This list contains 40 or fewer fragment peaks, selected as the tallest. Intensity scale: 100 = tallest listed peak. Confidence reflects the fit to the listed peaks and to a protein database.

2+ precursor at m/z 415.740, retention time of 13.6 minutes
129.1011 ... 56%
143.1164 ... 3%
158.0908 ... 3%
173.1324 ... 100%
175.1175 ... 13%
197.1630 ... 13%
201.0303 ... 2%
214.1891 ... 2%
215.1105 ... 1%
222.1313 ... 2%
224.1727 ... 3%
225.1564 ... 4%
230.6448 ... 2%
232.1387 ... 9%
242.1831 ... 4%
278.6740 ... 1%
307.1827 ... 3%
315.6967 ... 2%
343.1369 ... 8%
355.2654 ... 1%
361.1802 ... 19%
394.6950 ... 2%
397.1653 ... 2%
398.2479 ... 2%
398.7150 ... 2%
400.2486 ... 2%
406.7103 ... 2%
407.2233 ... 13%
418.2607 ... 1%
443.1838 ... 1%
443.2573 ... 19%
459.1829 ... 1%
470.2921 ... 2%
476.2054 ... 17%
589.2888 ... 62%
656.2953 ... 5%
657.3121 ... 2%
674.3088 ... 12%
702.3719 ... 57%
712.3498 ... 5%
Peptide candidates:
* KLLDEGR | firm
Formula: C35H63N11O12
Intensity explained: 46%
Bonds covered: 6 of 6
Species: Homo sapiens
Order taken from the database: none
Marked peaks:
589.2888  y5
702.3719  y6
361.1802  y3
476.2054  y4
407.2233  p-NH3(2+)
175.1175  y1
232.1387  y2
225.1564  b2-NH3
242.1831  b2
224.1727  b2-H2O
158.0908  y1-NH3
214.1891  a2
470.2921  b4
215.1105  y2-NH3
355.2654  b3
459.1829  y4-NH3

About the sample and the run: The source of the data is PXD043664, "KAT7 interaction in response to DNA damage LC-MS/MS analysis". The sample was sourced from Homo sapiens. The study asks which proteins bind the acetyltransferase KAT7 when cells face DNA damage. HCT116 cells were left untreated or treated with etoposide, and KAT7 with its partners was immunoprecipitated with a KAT7-specific antibody and analysed by LC-MS/MS. Sample conditions: strain: HCT116; material: cells, KAT7 immunoprecipitate; extract: anti-KAT7 immunoprecipitation. Protein digestion was performed with trypsin. Measured on Orbitrap Exploris 480 (HCD).